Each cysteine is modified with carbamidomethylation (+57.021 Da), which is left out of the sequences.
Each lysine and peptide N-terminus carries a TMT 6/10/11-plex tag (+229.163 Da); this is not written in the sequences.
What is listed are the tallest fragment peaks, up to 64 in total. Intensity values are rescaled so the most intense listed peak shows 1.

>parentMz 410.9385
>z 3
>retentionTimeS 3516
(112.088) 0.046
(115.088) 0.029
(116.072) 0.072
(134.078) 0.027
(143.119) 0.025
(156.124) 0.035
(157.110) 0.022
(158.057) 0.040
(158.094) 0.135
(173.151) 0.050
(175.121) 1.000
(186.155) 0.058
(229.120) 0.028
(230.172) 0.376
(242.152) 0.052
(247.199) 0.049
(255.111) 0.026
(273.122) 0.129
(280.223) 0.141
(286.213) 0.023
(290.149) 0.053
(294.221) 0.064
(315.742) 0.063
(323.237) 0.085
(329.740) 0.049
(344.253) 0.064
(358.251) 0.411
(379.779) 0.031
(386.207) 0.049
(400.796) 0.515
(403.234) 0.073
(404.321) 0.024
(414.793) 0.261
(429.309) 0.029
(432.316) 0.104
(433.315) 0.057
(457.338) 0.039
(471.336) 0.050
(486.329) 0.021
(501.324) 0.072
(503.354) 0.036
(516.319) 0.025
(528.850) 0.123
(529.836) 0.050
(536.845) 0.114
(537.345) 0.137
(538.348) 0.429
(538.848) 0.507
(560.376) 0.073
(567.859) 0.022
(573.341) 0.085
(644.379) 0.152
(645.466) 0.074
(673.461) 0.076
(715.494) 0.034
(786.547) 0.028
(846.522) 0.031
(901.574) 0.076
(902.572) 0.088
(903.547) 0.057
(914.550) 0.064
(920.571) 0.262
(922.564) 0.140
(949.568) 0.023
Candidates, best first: {"KAGIIDR": "99%"}
Modified residues: only the fixed ones
Mass error: +6.1 ppm
Matched intensity: 44%
Cleavages seen: 6 of 6
Protein: Ferredoxin (Dhaf_2795, B8FXA0)
Protein positions: 460-466
Order not fixed by the main ion series: none
Fragment matches:
* 112.088 = Imm-R-NH3
* 157.110 = y1-H2O
* 158.094 = y1-NH3
* 175.121 = y1
* 230.172 = cleaved tag
* 242.152 = int. AGI
* 273.122 = y2-NH3
* 290.149 = y2
* 294.221 = b1++
* 329.740 = b2++
* 358.251 = b3++
* 386.207 = y3-NH3
* 403.234 = y3
* 414.793 = b4++
* 471.336 = b5++
* 516.319 = y4
* 528.850 = b6++
* 573.341 = y5
* 644.379 = y6
* 715.494 = b3

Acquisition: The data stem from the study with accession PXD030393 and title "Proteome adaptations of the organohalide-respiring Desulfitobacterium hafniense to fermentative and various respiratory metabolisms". The sample was obtained from Desulfitobacterium hafniense DCB-2. The sample: strain: DCB-2; material: cells; extract: OFF-Gel peptide fraction; fraction: 12. Proteolytic enzyme: trypsin. Mass spectrometer: Orbitrap Fusion Lumos. Fragmentation method: HCD.